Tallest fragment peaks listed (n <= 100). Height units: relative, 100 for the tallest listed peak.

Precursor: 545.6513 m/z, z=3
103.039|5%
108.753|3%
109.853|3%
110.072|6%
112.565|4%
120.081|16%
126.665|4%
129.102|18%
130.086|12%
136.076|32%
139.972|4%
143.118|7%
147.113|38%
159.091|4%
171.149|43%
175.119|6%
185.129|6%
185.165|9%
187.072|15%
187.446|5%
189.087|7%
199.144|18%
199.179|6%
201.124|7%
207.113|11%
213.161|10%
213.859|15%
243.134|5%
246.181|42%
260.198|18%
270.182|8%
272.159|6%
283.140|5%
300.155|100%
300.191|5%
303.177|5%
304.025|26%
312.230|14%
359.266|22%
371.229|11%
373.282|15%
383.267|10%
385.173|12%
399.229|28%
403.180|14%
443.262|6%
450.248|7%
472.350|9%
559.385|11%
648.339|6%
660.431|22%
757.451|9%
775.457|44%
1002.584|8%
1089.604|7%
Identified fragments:
775.457	y(7)
171.149	a(2)
147.113	y(1)
136.076	immonium Y
660.431	y(6)
199.144	b(2)
260.198	y(2)
129.102	y(1)-H2O
373.282	y(3)
312.230	b(3)
403.180	int(DTSV)
130.086	y(1)-NH3
559.385	y(5)
383.267	b(4)
757.451	y(7)-H2O
472.350	y(4)
1002.584	y(10)
300.191	int(SVI)
Call: VVLAYSGGLDTSVILK 99%
Formula: C75H127N17O23 | Mass error: +1.8 ppm | Intensity explained: 43% | Bond coverage: 11 of 15 | Organism: Helicobacter cinaedi | Measured neutral mass: 1633.932 Da

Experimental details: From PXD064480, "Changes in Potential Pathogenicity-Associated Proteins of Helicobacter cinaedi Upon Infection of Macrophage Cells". Derived from Helicobacter cinaedi CCUG 18818 = ATCC BAA-847. Proteins were cut into peptides with trypsin. The instrument in this experiment was Q Exactive HF.